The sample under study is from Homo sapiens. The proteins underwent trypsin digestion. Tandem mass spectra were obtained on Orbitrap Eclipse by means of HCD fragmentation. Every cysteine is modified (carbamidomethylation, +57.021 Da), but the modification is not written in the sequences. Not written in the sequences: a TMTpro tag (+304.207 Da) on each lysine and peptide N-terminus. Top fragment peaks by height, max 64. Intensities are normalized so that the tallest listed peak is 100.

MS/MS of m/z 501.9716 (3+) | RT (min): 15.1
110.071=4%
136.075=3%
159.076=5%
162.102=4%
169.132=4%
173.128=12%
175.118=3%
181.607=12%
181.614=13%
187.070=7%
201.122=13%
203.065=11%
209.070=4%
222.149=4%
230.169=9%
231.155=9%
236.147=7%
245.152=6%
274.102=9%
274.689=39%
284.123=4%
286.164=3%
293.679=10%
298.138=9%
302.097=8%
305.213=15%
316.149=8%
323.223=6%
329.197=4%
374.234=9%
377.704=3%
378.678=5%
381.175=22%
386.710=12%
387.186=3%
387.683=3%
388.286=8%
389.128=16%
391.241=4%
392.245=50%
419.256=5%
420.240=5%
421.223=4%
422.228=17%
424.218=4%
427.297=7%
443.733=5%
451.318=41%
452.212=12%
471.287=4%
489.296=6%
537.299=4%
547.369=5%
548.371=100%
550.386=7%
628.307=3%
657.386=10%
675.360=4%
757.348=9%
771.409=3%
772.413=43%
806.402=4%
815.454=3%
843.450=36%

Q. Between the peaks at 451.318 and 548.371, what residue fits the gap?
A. The observed gap, 97.053, agrees with the residue mass of proline (P), 97.053.

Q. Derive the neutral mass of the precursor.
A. Neutral mass: 1502.893 Da; formula: (m/z − 1.00728) × 3.

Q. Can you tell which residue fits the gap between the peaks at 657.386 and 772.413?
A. Difference 115.027, in line with aspartate (D) (residue mass 115.027).

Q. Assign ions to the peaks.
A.
mz,ion
548.371,y2
392.245,b1
772.413,b5
451.318,y1
274.689,y2++
843.450,b6
381.175,internal-PPAD
305.213,whole tag
452.212,internal-PPADA
657.386,b4
187.070,internal-AD
489.296,b2
159.076,internal-AD-CO
284.123,internal-PAD
471.287,b2-H2O
815.454,a6

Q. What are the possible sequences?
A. SPPADAIPK, high, 99%

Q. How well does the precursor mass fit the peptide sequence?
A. Error -1.6 ppm vs. calculated m/z 501.9724.